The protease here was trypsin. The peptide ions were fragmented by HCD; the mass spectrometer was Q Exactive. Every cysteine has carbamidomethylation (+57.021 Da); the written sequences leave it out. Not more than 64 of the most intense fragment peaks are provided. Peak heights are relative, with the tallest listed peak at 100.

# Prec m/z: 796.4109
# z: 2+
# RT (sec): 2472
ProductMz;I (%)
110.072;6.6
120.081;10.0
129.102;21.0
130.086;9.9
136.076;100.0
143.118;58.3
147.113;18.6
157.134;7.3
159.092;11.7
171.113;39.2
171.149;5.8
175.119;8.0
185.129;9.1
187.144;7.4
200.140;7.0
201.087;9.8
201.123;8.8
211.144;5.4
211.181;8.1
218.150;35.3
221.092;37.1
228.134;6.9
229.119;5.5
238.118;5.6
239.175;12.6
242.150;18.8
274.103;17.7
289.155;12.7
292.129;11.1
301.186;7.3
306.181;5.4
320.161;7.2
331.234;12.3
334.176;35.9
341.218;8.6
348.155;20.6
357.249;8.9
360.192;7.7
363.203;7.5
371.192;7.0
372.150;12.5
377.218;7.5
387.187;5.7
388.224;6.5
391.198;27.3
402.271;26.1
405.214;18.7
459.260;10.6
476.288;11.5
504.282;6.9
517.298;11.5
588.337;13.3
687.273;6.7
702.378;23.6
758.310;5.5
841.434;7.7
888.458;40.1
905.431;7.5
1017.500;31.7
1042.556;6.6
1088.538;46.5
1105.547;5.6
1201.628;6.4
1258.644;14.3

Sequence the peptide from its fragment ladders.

In neutral form, the 2+ precursor at m/z 796.4109 has a mass of 1590.807 Da.

From the C-terminus, the y series, with water plus one proton (19.018) as its origin:
y1 147.113: +128.095 = K
y2 218.150: +71.037 = A
y3 331.234: +113.084 = L/I
y4 402.271: +71.037 = A
y5 517.298: +115.027 = D
y6 588.337: +71.039 = A
y7 702.378: +114.041 = N
y8 888.458: +186.080 = W
y9 1017.500: +129.042 = E
y10 1088.538: +71.038 = A
y11 1201.628: +113.090 = L/I
y12 1258.644: +57.016 = G
Interval from the last y ion to the full peptide (MH+): 333.17 = a gap, not read here

b ions, from the N-terminus, starting at a proton (1.007):
b2 171.113: +170.106 = a gap that fits A + V, or G + L/I (order open)
b3 334.176: +163.063 = Y
b4 391.198: +57.022 = G
b5 504.282: +113.084 = L/I

So far the sequence reads [170.106]YGLAEWNADALAK, with masses in place of the unread parts. Leu and Ile weigh the same, so both are written L.

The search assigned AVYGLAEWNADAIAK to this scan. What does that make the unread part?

AV weighs 170.106, for the gap of 170.106.
Whole peptide: calculated 1590.804 Da, measured 1590.807.

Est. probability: 99%
Fragment ions: {"y1-H2O": 129.10, "y1-NH3": 130.09, "imm. Y": 136.08, "a2": 143.12, "y1": 147.11, "LA-CO internal": 157.13, "imm. W": 159.09, "b2": 171.11, "LA internal": 185.13, "y2-H2O": 200.14, "AE internal": 201.09, "y2-NH3": 201.12, "y2": 218.15, "YG internal": 221.09, "GLA internal": 242.15, "a3": 306.18, "VYG internal": 320.16, "y3": 331.23, "b3": 334.18, "a4": 363.20, "GLAE internal": 371.19, "NADA internal": 372.15, "b4": 391.20, "y4": 402.27, "YGLA internal": 405.21, "a5": 476.29, "b5": 504.28, "y5": 517.30, "y6": 588.34, "y7": 702.38, "y8": 888.46, "y9": 1017.50, "y10": 1088.54, "y11": 1201.63, "y12": 1258.64}